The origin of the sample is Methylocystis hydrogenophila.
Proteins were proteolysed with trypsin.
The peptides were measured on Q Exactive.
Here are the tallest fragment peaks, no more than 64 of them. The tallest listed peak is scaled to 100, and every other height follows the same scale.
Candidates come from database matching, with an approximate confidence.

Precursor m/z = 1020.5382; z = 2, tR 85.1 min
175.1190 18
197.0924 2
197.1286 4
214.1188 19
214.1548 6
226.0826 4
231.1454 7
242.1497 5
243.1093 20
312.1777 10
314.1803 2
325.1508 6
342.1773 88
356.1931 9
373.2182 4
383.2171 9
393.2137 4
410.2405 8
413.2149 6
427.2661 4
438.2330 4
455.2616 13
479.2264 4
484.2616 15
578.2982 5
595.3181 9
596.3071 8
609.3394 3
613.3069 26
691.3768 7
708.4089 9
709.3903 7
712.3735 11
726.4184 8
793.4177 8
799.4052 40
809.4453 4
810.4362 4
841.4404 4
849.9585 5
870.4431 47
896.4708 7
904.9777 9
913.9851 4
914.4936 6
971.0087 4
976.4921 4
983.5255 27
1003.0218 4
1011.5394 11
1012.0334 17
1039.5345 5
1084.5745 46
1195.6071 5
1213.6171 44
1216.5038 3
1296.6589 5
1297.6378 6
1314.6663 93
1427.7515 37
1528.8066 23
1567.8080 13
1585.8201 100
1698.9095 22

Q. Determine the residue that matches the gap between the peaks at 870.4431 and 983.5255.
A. The step is 113.0824; leucine or isoleucine (L/I) has residue mass 113.0841 and matches it.

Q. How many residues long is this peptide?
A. Peptide length = 19 residues.

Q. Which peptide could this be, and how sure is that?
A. VNQIGTLTETLASVETAHR (99%)

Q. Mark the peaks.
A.
1585.8201 y15
1314.6663 y12
342.1773 b3
870.4431 y8
1084.5745 y10
1213.6171 y11
799.4052 y7
983.5255 y9
613.3069 y5
1528.8066 y14
1698.9095 y16
243.1093 int NQ
214.1188 b2
175.1190 y1
1012.0334 p-NH3++
484.2616 y4
1567.8080 y15-H2O
455.2616 b4
712.3735 y6
1011.5394 p-H2O++
312.1777 y2
708.4089 b7-H2O
356.1931 int NQI
383.2171 y3
904.9777 y17-H2O++
595.3181 b6-H2O
726.4184 b7
596.3071 b6-NH3
793.4177 y15++
709.3903 b7-NH3
914.4936 y17++ M+1
325.1508 b3-NH3
214.1548 int QI-CO
413.2149 int NQIG
1297.6378 y12-NH3
1296.6589 y12-H2O
849.9585 y16++
1039.5345 b10-H2O
1195.6071 y11-H2O
242.1497 int QI
971.0087 y18++
810.4362 b8-NH3
438.2330 b4-NH3
809.4453 b8-H2O
841.4404 y16-NH3++
427.2661 a4
913.9851 y17++
197.0924 b2-NH3
314.1803 a3